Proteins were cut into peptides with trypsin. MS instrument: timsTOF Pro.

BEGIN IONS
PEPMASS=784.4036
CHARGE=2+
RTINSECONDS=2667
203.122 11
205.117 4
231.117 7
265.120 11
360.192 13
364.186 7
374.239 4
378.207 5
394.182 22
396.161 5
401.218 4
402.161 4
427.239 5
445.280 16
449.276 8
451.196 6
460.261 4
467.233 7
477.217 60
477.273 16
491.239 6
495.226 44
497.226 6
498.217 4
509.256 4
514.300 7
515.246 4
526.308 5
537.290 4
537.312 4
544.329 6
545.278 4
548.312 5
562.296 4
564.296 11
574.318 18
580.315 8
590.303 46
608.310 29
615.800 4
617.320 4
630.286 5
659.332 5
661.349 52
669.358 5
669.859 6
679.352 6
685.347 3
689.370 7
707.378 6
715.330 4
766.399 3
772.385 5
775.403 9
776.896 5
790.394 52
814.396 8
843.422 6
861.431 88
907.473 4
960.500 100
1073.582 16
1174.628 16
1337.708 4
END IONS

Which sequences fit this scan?
MVYTIVAESEANLK (very high)

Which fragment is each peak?
203.122 = a2, 231.117 = b2, 265.120 = int YT, 364.186 = int VYT, 374.239 = y3, 394.182 = b3, 402.161 = int SEAN, 445.280 = y4, 467.233 = a4, 477.217 = b4-H2O, 477.273 = int VYTI, 495.226 = b4, 537.290 = y10^2+, 574.318 = y5, 580.315 = a5, 590.303 = b5-H2O, 608.310 = b5, 661.349 = y6, 669.358 = y12^2+, 669.859 = y12^2+ isotope, 689.370 = b6-H2O, 707.378 = b6, 772.385 = y7-H2O, 775.403 = p-H2O^2+, 790.394 = y7, 843.422 = y8-H2O, 861.431 = y8, 907.473 = b8, 960.500 = y9, 1073.582 = y10, 1174.628 = y11, 1337.708 = y12